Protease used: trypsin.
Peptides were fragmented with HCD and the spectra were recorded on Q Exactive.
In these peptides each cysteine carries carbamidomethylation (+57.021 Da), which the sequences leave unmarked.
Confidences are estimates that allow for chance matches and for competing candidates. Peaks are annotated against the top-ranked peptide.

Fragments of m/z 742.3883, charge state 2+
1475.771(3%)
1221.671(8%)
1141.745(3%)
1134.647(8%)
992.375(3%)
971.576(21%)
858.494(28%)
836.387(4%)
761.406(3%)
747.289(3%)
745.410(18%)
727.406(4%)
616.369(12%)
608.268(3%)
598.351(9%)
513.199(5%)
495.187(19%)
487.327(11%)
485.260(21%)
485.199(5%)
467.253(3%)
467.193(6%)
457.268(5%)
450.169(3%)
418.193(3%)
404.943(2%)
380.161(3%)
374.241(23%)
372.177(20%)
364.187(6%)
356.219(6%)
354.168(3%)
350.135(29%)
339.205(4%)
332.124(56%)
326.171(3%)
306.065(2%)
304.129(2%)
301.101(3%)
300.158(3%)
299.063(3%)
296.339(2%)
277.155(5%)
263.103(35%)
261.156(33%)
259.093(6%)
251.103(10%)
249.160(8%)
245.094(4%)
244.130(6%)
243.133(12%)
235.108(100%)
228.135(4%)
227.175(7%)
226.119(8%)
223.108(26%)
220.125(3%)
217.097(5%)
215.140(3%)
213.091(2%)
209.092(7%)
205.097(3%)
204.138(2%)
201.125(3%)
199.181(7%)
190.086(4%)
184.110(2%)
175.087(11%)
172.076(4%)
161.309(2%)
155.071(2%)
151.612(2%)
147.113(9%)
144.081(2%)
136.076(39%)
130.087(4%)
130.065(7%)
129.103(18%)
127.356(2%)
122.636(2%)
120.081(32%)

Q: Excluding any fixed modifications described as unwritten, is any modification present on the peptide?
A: No, none.

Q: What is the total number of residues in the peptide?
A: A total of 12 residues.

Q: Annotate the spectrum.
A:
* 120.081 = Imm-F
* 129.103 = y1-H2O
* 130.087 = y1-NH3
* 136.076 = Imm-Y
* 147.113 = y1
* 199.181 = int(II-CO)
* 215.140 = int(IE-CO)
* 223.108 = int(SY-CO)
* 227.175 = int(II)
* 228.135 = int(LN)
* 235.108 = a2
* 243.133 = int(IE)
* 244.130 = y2-NH3
* 245.094 = b2-H2O
* 249.160 = int(YI-CO)
* 251.103 = int(SY)
* 259.093 = int(EE)
* 261.156 = y2
* 263.103 = b2
* 277.155 = int(YI)
* 332.124 = b3-H2O
* 350.135 = b3
* 354.168 = int(IEE-H2O)
* 356.219 = int(IIE)
* 364.187 = int(SYI)
* 372.177 = int(IEE)
* 374.241 = y3
* 485.260 = int(IIEE)
* 487.327 = y4
* 495.187 = b4-H2O
* 513.199 = b4
* 598.351 = y5-H2O
* 608.268 = b5-H2O
* 616.369 = y5
* 727.406 = y6-H2O
* 745.410 = y6
* 858.494 = y7
* 971.576 = y8
* 1134.647 = y9
* 1221.671 = y10

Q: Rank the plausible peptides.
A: {"DFSYIIEELLNK": "99%"}

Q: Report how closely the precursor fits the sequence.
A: Since the calculated m/z is 742.3876, the error works out to +1.0 ppm.

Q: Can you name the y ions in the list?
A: y1, y2, y3, y4, y5, y6, y7, y8, y9 and y10.

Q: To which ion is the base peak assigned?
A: m/z 235.108 represents a2, namely the first 2 residues (DF), charge 1+, minus CO.

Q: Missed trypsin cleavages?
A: Zero missed sites.